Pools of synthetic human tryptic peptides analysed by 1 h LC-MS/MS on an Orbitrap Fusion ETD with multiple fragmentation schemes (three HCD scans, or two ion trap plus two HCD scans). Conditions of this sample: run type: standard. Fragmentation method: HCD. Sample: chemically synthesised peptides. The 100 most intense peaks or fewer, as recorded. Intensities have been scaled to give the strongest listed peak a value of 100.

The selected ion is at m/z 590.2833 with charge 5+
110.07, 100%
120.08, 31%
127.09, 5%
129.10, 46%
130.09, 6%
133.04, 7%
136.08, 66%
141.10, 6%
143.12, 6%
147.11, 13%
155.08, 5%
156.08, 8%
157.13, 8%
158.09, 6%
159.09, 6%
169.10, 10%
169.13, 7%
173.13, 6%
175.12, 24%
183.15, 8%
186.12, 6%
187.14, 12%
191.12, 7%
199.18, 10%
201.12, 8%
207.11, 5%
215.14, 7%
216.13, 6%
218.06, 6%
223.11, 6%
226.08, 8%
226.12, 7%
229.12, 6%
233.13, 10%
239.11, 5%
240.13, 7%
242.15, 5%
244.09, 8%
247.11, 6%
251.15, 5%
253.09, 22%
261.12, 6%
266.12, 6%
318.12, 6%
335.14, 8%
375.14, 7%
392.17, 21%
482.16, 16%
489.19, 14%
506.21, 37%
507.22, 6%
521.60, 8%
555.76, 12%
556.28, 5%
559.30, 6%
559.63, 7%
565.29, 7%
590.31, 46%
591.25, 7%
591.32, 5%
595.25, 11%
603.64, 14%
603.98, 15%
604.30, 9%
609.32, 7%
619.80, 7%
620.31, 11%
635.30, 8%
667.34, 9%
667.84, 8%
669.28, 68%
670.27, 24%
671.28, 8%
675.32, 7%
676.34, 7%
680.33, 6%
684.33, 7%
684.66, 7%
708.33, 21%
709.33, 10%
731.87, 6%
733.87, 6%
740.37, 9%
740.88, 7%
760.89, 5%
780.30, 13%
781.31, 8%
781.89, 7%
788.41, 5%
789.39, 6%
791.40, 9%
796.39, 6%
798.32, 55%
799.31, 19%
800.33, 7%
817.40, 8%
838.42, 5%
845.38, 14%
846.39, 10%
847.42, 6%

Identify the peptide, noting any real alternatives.
HDNDLLHHQKIQTLDQNVEYNGC[Carbamidomethyl]R 99%

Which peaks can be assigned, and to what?
- imm(H), 110.07
- y5, 669.28
- imm(Y), 136.08
- y6, 798.32
- y4, 506.21
- y1, 175.12
- y5 iso1, 670.27
- b2, 253.09
- y3, 392.17
- b6, 708.33
- b4, 482.16
- b15^3 iso1, 603.98
- y4-NH3, 489.19
- b15^3, 603.64
- b7, 845.38
- y6-H2O, 780.30
- b9^2, 555.76
- int(TL-CO), 187.14
- b5, 595.25
- b6 iso1, 709.33
- b11-H2O^2, 667.34
- b12^2, 740.37
- int(DQ), 244.09
- y5^2, 335.14
- y6-H2O iso1, 781.31
- b11-H2O^2 iso1, 667.84
- y5 iso2, 671.28
- a7, 817.40
- int(DL-CO), 201.12
- int(TL), 215.14
- y3-NH3, 375.14
- imm(C(cam)), 133.04
- b10^2, 619.80
- b12^2 iso1, 740.88
- b11^2, 676.34
- b17^3, 684.33
- b14^3, 565.29
- b17^3 iso1, 684.66
- b13-H2O^2, 781.89
- b14^2, 847.42
- y4 iso1, 507.22
- y2-NH3, 318.12
- int(DL), 229.12
- int(GC[Carbamidomethyl]), 218.06
- int(HQ), 266.12
- b12-NH3^2, 731.87
- y1-NH3, 158.09
- int(LH), 251.15
- b14-H2O^2, 838.42
- int(IQ), 242.15

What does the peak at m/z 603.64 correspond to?
Ion: b15^3. m/z: 603.64. Corresponds to the first 15 residues (HDNDLLHHQKIQTLD), charge 3+.

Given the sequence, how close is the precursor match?
Taking 590.2831 as the calculated m/z, the error equals +0.3 ppm.